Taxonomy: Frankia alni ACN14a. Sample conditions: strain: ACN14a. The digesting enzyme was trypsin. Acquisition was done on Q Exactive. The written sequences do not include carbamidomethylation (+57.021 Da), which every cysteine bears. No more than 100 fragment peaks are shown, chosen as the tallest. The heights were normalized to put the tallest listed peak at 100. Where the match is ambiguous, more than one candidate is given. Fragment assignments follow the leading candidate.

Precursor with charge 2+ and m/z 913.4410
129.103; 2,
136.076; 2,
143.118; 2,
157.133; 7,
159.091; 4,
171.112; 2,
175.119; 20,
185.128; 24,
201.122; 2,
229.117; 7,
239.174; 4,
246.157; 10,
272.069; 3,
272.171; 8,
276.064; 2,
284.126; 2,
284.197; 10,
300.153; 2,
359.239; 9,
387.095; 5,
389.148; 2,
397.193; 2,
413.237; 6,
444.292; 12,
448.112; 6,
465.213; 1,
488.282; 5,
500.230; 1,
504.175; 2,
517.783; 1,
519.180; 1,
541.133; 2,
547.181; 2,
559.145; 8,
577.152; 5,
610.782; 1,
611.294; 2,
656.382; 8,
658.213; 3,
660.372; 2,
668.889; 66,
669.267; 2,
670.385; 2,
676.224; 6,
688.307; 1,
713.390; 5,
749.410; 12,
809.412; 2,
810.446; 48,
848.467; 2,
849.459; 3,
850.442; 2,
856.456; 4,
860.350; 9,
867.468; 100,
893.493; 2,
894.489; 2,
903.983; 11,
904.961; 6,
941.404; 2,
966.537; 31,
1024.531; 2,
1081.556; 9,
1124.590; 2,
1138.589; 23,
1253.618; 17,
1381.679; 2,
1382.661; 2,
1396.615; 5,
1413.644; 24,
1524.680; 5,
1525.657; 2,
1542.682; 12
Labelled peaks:
175.119: y1 +R
246.157: y2 +A
359.239: y3 +I
488.282: y4 +E
656.382: y6 +PA
713.390: y7 +G
810.446: y8 +P
867.468: y9 +G
966.537: y10 +V
1081.556: y11 +D
1138.589: y12 +G
1253.618: y13 +D
1413.644: y14 +C
1542.682: y15 +E
185.128: b2 +LA
284.197: b3 +V
413.237: b4 +E
688.307: b6 +CD
860.350: b8 +GD
849.459: y9-H2O
850.442: y9-NH3
1396.615: y14-NH3
1524.680: y15-H2O
1525.657: y15-NH3
941.404: b9-H2O
157.133: a2
143.118: internal-AV-CO
171.112: internal-AV
201.122: internal-VE-CO
229.117: internal-VE
276.064: internal-CD
300.153: internal-AVE
389.148: internal-VEC
448.112: internal-CDGD
504.175: internal-VECD
Best hit: LAVECDGDVGPGPAEIAR
Confidence: 0.99
Elemental formula: C76H124N22O28S
Monoisotopic mass: 1824.8676 Da
Intensity explained: 68%
Backbone bonds with an ion: 15 of 17
Protein's organism: Frankia alni
Order not fixed by the main ion series: L1-A2, P13-A14